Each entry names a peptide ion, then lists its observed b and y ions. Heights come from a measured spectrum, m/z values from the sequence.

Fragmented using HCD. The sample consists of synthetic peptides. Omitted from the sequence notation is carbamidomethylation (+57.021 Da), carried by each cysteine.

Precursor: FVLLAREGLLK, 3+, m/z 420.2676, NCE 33
147.113 : 64 "y1+";
247.144 : 25 "b2+";
260.197 : 22 "y2+";
360.228 : 1 "b3+";
393.745 : 9 "y7++";
430.302 : 4 "y4+";
450.287 : 33 "y8++";
506.829 : 100 "y9++";
556.364 : 21 "y10++";
559.345 : 1 "y5+";
715.446 : 4 "y6+";
786.483 : 36 "y7+";
899.567 : 33 "y8+";
1012.651 : 4 "y9+"

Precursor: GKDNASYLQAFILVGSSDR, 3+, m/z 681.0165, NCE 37
175.119 : 37 "y1+";
186.124 : 5 "b2+";
290.146 : 3 "y2+";
301.151 : 2 "b3+";
377.178 : 6 "y3+";
425.209 : 2 "b8++";
464.210 : 17 "y4+";
486.231 : 5 "b5+";
489.238 : 4 "b9++";
521.231 : 100 "y5+";
524.757 : 5 "b10++";
573.263 : 5 "b6+";
620.300 : 74 "y6+";
733.384 : 70 "y7+";
736.326 : 14 "b7+";
846.468 : 29 "y8+";
849.410 : 10 "b8+";
977.469 : 7 "b9+";
993.536 : 12 "y9+";
1048.506 : 15 "b10+";
1064.573 : 9 "y10+";
1192.632 : 2 "y11+";
1195.574 : 10 "b11+";
1308.658 : 3 "b12+"

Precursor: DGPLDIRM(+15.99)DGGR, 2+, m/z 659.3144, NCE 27
175.119 : 2 "y1+";
270.108 : 2 "b3+";
289.162 : 18 "y3+";
410.708 : 25 "y7++";
498.219 : 1 "b5+";
601.801 : 100 "y11++";
914.440 : 2 "b8+";
1029.467 : 7 "b9+"

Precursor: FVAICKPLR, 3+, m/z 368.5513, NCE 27
175.119 : 11 "y1+";
193.132 : 2 "y3++";
247.144 : 14 "b2+";
288.203 : 2 "y2+";
318.181 : 4 "b3+";
337.194 : 56 "y5++";
385.256 : 63 "y3+";
393.736 : 30 "y6++";
429.255 : 100 "y7++";
478.789 : 28 "y8++";
513.351 : 33 "y4+";
673.381 : 93 "y5+";
786.465 : 11 "y6+";
857.503 : 3 "y7+"

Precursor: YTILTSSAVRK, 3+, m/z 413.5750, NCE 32
147.113 : 9 "y1+";
237.163 : 3 "y4++";
265.118 : 20 "b2+";
280.679 : 6 "y5++";
303.214 : 7 "y2+";
324.195 : 10 "y6++";
374.719 : 18 "y7++";
378.202 : 3 "b3+";
402.282 : 13 "y3+";
431.261 : 18 "y8++";
473.319 : 20 "y4+";
487.803 : 5 "y9++";
491.286 : 3 "b4+";
538.327 : 3 "y10++";
560.352 : 38 "y5+";
647.383 : 61 "y6+";
748.431 : 100 "y7+";
861.515 : 50 "y8+"

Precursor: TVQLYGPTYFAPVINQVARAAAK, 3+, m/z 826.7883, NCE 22
201.123 : 9 "b2+";
329.182 : 27 "b3+";
442.266 : 24 "b4+";
605.329 : 18 "b5+";
662.351 : 9 "b6+";
728.425 : 6 "y14++";
809.957 : 3 "y15++";
909.007 : 45 "y17++";
937.518 : 100 "y18++";
1019.049 : 61 "y19++";
1075.591 : 30 "y20++";
1139.621 : 12 "y21++"

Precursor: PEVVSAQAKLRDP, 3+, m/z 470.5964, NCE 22
116.071 : 6 "y1+";
227.103 : 43 "b2+";
231.098 : 1 "y2+";
314.692 : 2 "y5++";
326.171 : 13 "b3+";
350.211 : 3 "y6++";
387.199 : 2 "y3+";
414.240 : 2 "y7++";
425.239 : 4 "b4+";
449.759 : 2 "y8++";
493.275 : 20 "y9++";
500.283 : 9 "y4+";
512.271 : 1 "b5+";
542.809 : 41 "y10++";
583.309 : 2 "b6+";
592.343 : 100 "y11++";
628.378 : 4 "y5+";
647.859 : 7 "b12++";
656.865 : 48 "y12++";
699.415 : 4 "y6+";
711.367 : 1 "b7+";
782.404 : 1 "b8+"

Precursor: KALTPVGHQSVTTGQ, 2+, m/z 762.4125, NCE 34
147.076 : 97 "y1+";
200.139 : 26 "b2+";
204.098 : 100 "y2+";
305.146 : 42 "y3+";
313.223 : 38 "b3+";
402.740 : 11 "b8++";
406.193 : 32 "y4+";
414.271 : 77 "b4+";
466.769 : 41 "b9++";
505.262 : 3 "y5+";
510.285 : 73 "b10++";
511.324 : 3 "b5+";
559.819 : 20 "b11++";
606.304 : 27 "y12++";
610.392 : 11 "b6+";
660.867 : 5 "b13++";
667.414 : 11 "b7+";
698.365 : 3 "y14++";
720.352 : 7 "y7+";
804.473 : 35 "b8+";
857.411 : 9 "y8+";
914.433 : 16 "y9+";
932.531 : 16 "b9+";
1013.501 : 5 "y10+";
1019.563 : 14 "b10+";
1110.554 : 57 "y11+";
1118.632 : 27 "b11+";
1211.601 : 11 "y12+";
1219.679 : 12 "b12+";
1324.686 : 4 "y13+";
1377.749 : 3 "b14+";
1395.723 : 5 "y14+"

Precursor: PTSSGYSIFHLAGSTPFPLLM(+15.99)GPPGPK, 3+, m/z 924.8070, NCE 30
199.108 : 37 "b2+";
244.166 : 5 "y2+";
286.140 : 7 "b3+";
301.187 : 2 "y3+";
373.172 : 6 "b4+";
398.240 : 10 "y4+";
406.720 : 2 "y8++";
430.193 : 2 "b5+";
495.293 : 37 "y5+";
511.789 : 70 "y10++";
539.254 : 51 "b10++";
552.314 : 45 "y6+";
585.323 : 7 "y11++";
593.257 : 6 "b6+";
595.796 : 21 "b11++";
631.314 : 15 "b12++";
633.849 : 15 "y12++";
659.825 : 11 "b13++";
680.289 : 2 "b7+";
684.373 : 4 "y13++";
699.349 : 27 "y7+";
703.341 : 5 "b14++";
753.865 : 7 "b15++";
793.373 : 15 "b8+";
812.433 : 29 "y8+";
875.925 : 6 "b17++";
916.990 : 6 "y18++";
925.518 : 22 "y9+";
940.441 : 10 "b9+";
990.524 : 2 "y19++";
1022.570 : 100 "y10+";
1077.500 : 14 "b10+";
1090.582 : 2 "y21++";
1169.639 : 12 "y11+";
1190.584 : 9 "b11+";
1200.625 : 5 "y23++";
1244.141 : 2 "y24++";
1261.621 : 9 "b12+";
1266.692 : 59 "y12+";
1287.657 : 15 "y25++";
1318.643 : 6 "b13+";
1338.181 : 7 "y26++";
1367.739 : 5 "y13+";
1405.675 : 2 "b14+";
1454.771 : 2 "y14+";
1506.722 : 8 "b15+";
1511.793 : 12 "y15+";
1582.830 : 10 "y16+";
1695.914 : 2 "y17+";
1750.844 : 2 "b17+"

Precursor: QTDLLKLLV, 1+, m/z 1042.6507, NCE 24
458.225 : 7 "b4+";
472.349 : 9 "y4+";
571.309 : 22 "b5+";
698.517 : 10 "y6+";
699.404 : 10 "b6+";
812.488 : 63 "b7+";
925.572 : 100 "b8+"

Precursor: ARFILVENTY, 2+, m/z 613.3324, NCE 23
182.081 : 37 "y1+";
228.146 : 3 "b2+";
283.129 : 39 "y2+";
350.729 : 2 "b6++";
375.214 : 2 "b3+";
397.172 : 12 "y3+";
415.250 : 6 "b7++";
472.272 : 14 "b8++";
488.298 : 21 "b4+";
522.795 : 98 "b9++";
526.214 : 19 "y4+";
601.382 : 35 "b5+";
625.283 : 8 "y5+";
700.450 : 100 "b6+";
738.367 : 5 "y6+";
829.493 : 54 "b7+";
943.536 : 52 "b8+";
998.519 : 1 "y8+";
1044.584 : 34 "b9+"

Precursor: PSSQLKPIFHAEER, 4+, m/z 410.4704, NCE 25
175.119 : 6 "y1+";
185.092 : 5 "b2+";
252.624 : 2 "y4++";
272.124 : 3 "b3+";
304.162 : 13 "y2+";
321.154 : 16 "y5++";
333.507 : 16 "y8+++";
376.205 : 1 "y9+++";
379.213 : 11 "b10+++";
394.688 : 16 "y6++";
400.183 : 25 "b4+";
402.893 : 3 "b11+++";
426.253 : 4 "b8++";
433.204 : 15 "y3+";
445.907 : 2 "b12+++";
451.230 : 6 "y7++";
456.586 : 3 "y11+++";
485.597 : 20 "y12+++";
499.756 : 100 "y8++";
504.241 : 42 "y4+";
513.267 : 15 "b5+";
514.607 : 96 "y13+++";
563.804 : 10 "y9++";
568.317 : 2 "b10++";
620.346 : 4 "y10++";
641.300 : 11 "y5+";
641.362 : 2 "b6+";
684.375 : 2 "y11++";
788.369 : 14 "y6+";
901.453 : 1 "y7+";
998.505 : 3 "y8+"

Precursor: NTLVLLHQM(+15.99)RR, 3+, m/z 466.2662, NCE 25
175.119 : 2 "y1+";
216.098 : 16 "b2+";
329.182 : 5 "b3+";
372.190 : 2 "y5++";
428.250 : 5 "b4+";
428.732 : 8 "y6++";
460.272 : 43 "b8++";
485.274 : 30 "y7++";
534.808 : 73 "y8++";
591.350 : 100 "y9++";
641.874 : 14 "y10++"